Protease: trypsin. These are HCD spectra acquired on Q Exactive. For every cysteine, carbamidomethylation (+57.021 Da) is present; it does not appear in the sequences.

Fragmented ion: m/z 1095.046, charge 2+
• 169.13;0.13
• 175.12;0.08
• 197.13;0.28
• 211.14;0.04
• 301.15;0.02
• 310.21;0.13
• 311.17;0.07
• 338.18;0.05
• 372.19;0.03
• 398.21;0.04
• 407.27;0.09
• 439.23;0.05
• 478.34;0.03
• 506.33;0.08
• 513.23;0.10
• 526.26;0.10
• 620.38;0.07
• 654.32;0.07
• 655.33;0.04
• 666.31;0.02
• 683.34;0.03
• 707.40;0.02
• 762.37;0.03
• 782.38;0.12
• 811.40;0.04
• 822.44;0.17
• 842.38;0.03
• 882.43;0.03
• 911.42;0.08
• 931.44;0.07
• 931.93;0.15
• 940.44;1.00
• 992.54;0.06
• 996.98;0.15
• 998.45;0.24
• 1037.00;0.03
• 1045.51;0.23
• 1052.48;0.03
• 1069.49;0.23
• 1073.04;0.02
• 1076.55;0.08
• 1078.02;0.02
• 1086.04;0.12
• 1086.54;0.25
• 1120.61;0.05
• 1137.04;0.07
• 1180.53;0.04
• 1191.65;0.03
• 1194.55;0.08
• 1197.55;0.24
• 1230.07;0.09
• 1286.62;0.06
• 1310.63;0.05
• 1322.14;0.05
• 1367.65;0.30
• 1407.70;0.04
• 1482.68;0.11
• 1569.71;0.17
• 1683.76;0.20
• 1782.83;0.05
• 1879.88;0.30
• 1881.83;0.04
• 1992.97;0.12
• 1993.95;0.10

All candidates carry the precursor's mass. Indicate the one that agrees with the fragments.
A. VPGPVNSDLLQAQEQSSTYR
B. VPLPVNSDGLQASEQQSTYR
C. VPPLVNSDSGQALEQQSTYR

Which one? B, VPLPVNSDGLQASEQQSTYR. The b and y ions that match come to 15 for A, 33 for B and 23 for C.

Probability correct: 99%
Interpreted peaks: a2 (169.13); y1 (175.12); b2 (197.13); internal-PL (211.14); internal-VNS (301.15); b3 (310.21); internal-PVN (311.17); y2 (338.18); internal-PVNS (398.21); b4 (407.27); y3 (439.23); a5 (478.34); b5 (506.33); internal-PVNSD (513.23); y4 (526.26); b6 (620.38); y5 (654.32); b7 (707.40); y6 (782.38); b8 (822.44); y15++ (842.38); y7 (911.42); y17-H2O++ (931.44); y17-NH3++ (931.93); y17++ (940.44); b10 (992.54); y18++ (996.98); y8 (998.45); y19-NH3++ (1037.00); y19++ (1045.51); y9 (1069.49); parent-H2O++ (1086.04); parent-NH3++ (1086.54); b11 (1120.61); y10-NH3 (1180.53); b12 (1191.65); y10 (1197.55); y11 (1310.63); y12 (1367.65); b14 (1407.70); y13 (1482.68); y14 (1569.71); y15 (1683.76); y16 (1782.83); y17 (1879.88); y18 (1992.97)